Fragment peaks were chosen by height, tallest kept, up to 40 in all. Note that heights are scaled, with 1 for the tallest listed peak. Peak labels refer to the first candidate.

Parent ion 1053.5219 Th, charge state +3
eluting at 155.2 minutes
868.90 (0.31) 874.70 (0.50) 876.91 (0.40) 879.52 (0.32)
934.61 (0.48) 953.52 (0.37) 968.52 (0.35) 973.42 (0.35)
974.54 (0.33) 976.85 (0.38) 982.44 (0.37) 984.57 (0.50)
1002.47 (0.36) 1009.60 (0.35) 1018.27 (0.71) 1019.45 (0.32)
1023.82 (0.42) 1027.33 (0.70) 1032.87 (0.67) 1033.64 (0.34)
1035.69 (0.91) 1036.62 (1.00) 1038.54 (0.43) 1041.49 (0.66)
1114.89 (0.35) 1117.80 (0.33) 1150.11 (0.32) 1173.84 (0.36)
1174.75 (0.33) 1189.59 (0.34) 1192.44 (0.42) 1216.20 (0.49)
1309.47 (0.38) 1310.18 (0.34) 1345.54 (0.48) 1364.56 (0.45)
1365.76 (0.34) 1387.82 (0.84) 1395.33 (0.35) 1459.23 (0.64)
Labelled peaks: 1173.84 y10, 1387.82 y12, 879.52 y15(2+), 1216.20 y21(2+), 1345.54 y23(2+), 1114.89 b19(2+), 1174.75 y10 M+1
Rank 1: QIKVEEGQEIFVEKLDVNEGDTFTFDK via the M+1 peak
Chance of being right: 40%
Runners-up: QIKVEEGQ(+0.98)EIFVEKLDVNEGDTFTFDK [20%]; Q(+0.98)IKVEEGQEIFVEKLDVNEGDTFTFDK [10%]; other [30%]
Neutral mass: 3157.544 Da (M+1 peak)

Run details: The sample was prepared from Staphylococcus aureus subsp. aureus str. Newman. Recorded for this sample: strain: Newman; material: cells; medium: chemically defined medium without methionine; treatment: methionine addition after methionine deprivation; dose: 10 mM methionine; time: 240 min after methionine addition; method: Orbitrap Elite, label-free. Protein cleavage by trypsin. The fragments were produced by CID. Fragment m/z values are accurate only to about 0.5.